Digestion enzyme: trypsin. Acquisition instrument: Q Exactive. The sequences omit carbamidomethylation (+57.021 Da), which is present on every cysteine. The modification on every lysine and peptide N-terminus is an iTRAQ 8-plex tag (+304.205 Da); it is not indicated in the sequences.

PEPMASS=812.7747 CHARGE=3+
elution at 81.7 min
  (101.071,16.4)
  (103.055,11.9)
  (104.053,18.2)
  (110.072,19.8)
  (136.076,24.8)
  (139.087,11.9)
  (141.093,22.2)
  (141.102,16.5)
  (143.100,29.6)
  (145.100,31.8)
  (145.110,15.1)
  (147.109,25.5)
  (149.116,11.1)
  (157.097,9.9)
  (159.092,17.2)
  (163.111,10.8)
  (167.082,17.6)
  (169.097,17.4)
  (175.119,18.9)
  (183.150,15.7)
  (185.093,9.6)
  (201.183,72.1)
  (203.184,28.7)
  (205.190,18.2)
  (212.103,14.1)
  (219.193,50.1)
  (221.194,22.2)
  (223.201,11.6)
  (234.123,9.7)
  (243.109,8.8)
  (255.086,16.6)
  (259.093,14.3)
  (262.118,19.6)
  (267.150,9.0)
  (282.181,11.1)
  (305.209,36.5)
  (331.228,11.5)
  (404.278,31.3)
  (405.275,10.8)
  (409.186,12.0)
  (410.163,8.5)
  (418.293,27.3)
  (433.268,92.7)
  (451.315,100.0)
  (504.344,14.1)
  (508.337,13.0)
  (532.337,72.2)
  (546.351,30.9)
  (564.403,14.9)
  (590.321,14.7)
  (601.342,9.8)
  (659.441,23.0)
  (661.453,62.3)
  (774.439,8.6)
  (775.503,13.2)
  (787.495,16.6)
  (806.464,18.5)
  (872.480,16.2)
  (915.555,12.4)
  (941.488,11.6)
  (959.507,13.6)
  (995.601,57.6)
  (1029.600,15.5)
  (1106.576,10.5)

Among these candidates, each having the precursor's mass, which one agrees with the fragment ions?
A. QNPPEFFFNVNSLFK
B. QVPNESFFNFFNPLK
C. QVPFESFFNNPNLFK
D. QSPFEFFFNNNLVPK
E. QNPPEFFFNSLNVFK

B: QVPNESFFNFFNPLK. Matched ions (b and y): 2 for A, 10 for B, 3 for C, 2 for D and 2 for E.

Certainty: 0.99
Annotated peaks: y(1) = 451.315; y(2) = 564.403; y(3) = 661.453; y(3)²⁺ = 331.228; y(4) = 775.503; b(1) = 433.268; b(2) = 532.337; b(5) = 872.480; b(6) = 959.507; b(7) = 1106.576; b(6)-H2O = 941.488; a(1) = 405.275; a(2) = 504.344; int FFN = 409.186; immonium Q = 101.071